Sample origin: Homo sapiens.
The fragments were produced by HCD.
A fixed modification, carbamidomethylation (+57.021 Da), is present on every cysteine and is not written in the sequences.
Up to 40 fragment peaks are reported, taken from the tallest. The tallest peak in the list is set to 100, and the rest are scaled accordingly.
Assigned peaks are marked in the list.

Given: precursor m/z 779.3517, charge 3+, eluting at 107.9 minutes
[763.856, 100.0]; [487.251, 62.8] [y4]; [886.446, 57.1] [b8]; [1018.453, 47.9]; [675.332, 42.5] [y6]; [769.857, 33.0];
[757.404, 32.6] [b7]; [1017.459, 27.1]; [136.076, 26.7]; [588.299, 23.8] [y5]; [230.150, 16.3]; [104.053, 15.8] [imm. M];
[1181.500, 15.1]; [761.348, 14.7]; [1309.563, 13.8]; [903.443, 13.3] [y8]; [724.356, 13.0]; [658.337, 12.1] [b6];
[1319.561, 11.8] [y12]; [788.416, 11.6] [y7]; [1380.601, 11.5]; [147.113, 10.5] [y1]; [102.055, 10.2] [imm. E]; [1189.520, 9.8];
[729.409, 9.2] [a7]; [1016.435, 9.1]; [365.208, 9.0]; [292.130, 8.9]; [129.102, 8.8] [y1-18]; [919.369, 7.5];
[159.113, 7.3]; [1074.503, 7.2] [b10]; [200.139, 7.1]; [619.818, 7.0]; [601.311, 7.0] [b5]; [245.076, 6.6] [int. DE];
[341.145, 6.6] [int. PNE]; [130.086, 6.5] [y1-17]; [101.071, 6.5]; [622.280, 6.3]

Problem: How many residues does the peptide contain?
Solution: It has 21 residues.

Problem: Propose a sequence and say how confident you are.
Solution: MLREAGVEMGDEDDLSTPNEK
Estimated confidence: 0.99
Close rivals: nothing close

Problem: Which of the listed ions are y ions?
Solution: y1, y4, y5, y6, y7, y8 and y12.